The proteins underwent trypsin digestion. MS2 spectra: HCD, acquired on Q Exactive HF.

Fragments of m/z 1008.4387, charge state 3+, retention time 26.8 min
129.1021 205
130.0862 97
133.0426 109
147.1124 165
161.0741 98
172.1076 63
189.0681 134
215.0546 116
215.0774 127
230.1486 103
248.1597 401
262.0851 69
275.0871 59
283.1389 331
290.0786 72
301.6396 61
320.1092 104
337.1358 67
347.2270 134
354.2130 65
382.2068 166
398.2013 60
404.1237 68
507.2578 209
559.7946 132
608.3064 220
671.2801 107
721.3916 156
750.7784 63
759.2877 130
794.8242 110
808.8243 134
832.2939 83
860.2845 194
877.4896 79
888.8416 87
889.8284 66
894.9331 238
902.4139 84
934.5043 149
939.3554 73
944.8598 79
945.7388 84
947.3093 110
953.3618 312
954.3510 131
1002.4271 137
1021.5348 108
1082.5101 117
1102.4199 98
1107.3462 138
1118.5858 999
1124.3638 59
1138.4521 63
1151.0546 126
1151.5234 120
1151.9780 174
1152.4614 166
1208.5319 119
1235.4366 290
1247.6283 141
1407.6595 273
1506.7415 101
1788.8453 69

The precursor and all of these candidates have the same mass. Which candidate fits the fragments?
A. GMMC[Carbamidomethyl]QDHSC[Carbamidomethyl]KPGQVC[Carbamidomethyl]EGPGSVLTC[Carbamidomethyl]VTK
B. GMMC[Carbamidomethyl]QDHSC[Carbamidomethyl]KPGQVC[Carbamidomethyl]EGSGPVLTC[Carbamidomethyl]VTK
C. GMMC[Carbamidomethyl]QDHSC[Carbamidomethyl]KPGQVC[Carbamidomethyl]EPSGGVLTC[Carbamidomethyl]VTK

Candidate C, GMMC[Carbamidomethyl]QDHSC[Carbamidomethyl]KPGQVC[Carbamidomethyl]EPSGGVLTC[Carbamidomethyl]VTK.

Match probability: 0.99
Fragment ions: 129.1021 (y1-H2O), 130.0862 (y1-NH3), 133.0426 (Imm-C(cam)), 147.1124 (y1), 161.0741 (a2), 189.0681 (b2), 230.1486 (y2-H2O), 248.1597 (y2), 262.0851 (internal-TC[Carbamidomethyl]), 283.1389 (internal-PGQ), 290.0786 (internal-C[Carbamidomethyl]E), 320.1092 (b3), 347.2270 (y3), 382.2068 (internal-PGQV), 398.2013 (internal-PSGGV), 404.1237 (internal-C[Carbamidomethyl]QD), 507.2578 (y4), 559.7946 (y11^2), 608.3064 (y5), 671.2801 (internal-PGQVC[Carbamidomethyl]E), 721.3916 (y6), 750.7784 (b13-NH3^2), 759.2877 (b13^2), 808.8243 (b14^2), 832.2939 (a7), 860.2845 (b7), 877.4896 (y8), 888.8416 (b15^2), 894.9331 (y17^2), 934.5043 (y9), 944.8598 (b16-NH3^2), 947.3093 (b8), 953.3618 (b16^2), 1002.4271 (p-H2O^3), 1021.5348 (y10), 1082.5101 (y20^2), 1102.4199 (b20^2), 1107.3462 (b9), 1118.5858 (y11), 1151.0546 (y21^2), 1235.4366 (b10), 1247.6283 (y12), 1407.6595 (y13), 1506.7415 (y14), 1788.8453 (y17)